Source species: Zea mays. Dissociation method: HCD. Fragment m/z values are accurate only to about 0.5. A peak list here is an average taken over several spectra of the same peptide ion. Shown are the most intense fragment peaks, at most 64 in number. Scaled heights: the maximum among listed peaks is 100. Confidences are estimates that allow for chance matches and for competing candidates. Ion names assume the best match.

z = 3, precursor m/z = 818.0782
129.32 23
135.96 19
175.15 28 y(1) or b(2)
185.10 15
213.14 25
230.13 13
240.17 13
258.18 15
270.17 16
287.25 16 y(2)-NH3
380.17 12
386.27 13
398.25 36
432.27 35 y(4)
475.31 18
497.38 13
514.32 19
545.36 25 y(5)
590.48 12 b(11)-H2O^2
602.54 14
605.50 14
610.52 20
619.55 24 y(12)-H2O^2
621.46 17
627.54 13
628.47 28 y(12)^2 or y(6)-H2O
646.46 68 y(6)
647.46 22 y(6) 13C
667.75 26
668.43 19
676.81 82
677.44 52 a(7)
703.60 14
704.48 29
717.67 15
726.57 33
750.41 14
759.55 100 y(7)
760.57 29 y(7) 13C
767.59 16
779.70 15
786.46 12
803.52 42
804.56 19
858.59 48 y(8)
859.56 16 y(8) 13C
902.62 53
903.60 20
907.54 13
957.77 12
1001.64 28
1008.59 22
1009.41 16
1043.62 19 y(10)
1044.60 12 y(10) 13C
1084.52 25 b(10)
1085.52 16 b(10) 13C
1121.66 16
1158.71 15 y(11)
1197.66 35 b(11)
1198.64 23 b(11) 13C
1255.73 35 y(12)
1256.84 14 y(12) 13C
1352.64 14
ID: SSSSVEKSYELPDGQVITIGAER - 0.90
PTMs: none | Chemical formula: C104H170N28O40 | Theoretical neutral mass: 2451.2129 Da | Cleavages seen: 9 of 22